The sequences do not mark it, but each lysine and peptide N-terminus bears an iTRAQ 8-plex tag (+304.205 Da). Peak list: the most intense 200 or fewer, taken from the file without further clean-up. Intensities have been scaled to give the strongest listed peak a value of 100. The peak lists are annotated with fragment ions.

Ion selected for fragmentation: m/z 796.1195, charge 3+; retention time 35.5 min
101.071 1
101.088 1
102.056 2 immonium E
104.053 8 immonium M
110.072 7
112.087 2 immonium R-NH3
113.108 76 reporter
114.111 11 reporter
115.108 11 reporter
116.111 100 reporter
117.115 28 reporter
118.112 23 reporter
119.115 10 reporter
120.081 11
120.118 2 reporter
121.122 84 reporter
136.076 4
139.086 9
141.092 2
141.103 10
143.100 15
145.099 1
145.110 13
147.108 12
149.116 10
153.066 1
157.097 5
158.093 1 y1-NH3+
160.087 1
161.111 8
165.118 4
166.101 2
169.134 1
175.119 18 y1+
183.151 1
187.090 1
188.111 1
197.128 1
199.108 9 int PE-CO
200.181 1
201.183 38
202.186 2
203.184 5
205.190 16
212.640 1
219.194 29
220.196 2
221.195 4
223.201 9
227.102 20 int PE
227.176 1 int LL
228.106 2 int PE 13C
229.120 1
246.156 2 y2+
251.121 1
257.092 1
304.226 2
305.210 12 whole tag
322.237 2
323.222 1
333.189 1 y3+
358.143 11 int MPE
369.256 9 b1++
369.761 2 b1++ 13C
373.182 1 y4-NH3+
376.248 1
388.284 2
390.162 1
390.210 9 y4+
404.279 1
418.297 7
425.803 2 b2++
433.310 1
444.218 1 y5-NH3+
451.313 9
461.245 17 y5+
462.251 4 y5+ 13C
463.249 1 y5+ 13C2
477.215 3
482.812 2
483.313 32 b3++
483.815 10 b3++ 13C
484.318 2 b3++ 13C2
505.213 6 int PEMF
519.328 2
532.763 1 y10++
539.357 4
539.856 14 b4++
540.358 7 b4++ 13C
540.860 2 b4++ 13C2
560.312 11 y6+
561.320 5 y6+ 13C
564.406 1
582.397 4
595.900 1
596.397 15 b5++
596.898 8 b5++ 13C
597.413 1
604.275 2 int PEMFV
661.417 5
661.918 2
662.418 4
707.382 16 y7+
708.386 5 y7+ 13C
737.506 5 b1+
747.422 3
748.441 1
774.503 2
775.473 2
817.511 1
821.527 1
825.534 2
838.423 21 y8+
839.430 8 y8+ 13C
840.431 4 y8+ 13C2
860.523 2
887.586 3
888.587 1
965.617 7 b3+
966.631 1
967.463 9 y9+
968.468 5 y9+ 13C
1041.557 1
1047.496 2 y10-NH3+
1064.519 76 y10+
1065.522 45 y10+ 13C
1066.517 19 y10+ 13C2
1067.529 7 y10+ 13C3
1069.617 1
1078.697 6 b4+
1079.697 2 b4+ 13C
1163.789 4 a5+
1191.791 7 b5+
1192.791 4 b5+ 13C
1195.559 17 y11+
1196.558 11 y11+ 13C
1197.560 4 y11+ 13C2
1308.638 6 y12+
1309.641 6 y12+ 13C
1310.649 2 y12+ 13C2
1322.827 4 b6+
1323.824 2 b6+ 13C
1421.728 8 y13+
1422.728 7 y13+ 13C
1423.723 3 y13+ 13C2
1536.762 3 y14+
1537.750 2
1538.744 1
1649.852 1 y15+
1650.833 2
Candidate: KIDLLMPEMFVAGSAR (confidence 0.99)
Modifications: only the fixed ones | Molecular formula: C93[13C]14H180N26[15N]2O28S2 | Bond coverage: 15 of 15 | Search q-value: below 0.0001 | From protein: Alpha-macroglobulin receptor-binding domain-containing protein (A0A3Q1GNV1) | Observed mass: 2385.337 Da | Order not fixed by the main ion series: none

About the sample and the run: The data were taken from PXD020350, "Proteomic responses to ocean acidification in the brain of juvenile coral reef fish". The sample comes from Acanthochromis polyacanthus. Experimental condition: material: whole brain; time: juvenile, 5 weeks old; extract: protein, tryptic peptides, SCX fractionated; mixed channels: control and elevated CO2 (short-term, long-term, inter-generational) for sensitive and tolerant parental phenotypes. The digest was prepared with trypsin. Data acquired on Q Exactive HF.